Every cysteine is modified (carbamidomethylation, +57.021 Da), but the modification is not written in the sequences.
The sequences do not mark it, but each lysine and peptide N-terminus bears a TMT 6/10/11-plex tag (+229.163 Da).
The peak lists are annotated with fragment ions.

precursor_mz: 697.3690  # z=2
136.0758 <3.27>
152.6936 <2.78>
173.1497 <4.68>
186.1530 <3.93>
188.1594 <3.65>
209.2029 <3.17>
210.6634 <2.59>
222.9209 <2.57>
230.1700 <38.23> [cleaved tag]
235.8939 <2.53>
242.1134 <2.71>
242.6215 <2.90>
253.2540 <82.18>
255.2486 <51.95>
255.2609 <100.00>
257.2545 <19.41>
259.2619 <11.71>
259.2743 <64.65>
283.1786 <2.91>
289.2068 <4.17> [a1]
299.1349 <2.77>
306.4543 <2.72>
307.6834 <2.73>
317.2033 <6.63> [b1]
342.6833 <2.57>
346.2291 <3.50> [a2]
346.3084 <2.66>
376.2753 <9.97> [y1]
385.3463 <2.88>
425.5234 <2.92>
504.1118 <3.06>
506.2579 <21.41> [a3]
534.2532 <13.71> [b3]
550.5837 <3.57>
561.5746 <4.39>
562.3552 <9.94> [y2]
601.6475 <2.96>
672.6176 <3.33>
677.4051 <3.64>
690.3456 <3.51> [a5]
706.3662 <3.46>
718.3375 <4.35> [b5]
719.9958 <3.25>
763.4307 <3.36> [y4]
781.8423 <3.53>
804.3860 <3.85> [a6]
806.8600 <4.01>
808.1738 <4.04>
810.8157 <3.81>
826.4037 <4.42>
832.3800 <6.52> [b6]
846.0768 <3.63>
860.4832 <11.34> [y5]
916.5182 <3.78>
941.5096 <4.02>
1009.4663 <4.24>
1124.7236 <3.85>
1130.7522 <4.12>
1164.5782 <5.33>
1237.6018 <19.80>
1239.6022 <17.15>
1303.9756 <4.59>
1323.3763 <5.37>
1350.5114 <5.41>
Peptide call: SGCPSNWK (confidence 0.90)
PTMs: only the fixed ones
Formula: C55[13C]8H98N14[15N]2O17S
Calculated monoisotopic mass: 1392.7226 Da
Precursor mass error: +0.6 ppm
Explained intensity: 21%
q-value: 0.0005
Protein match: Apextrin C-terminal domain-containing protein (MGAL_10B000708, A0A8B6CCA8)
Location: 31-38
Taxon: Mytilus galloprovincialis
Neutral mass: 1392.723 Da

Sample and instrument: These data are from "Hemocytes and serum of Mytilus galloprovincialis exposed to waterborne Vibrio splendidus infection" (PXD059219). Sample organism: Mytilus galloprovincialis. Sample conditions: run type: fraction series; material: hemocytes; tmt mix: 5 control and 5 Vibrio splendidus infected pools; fraction: high pH fraction 6. Proteolysis: trypsin. Run on LTQ Orbitrap Elite.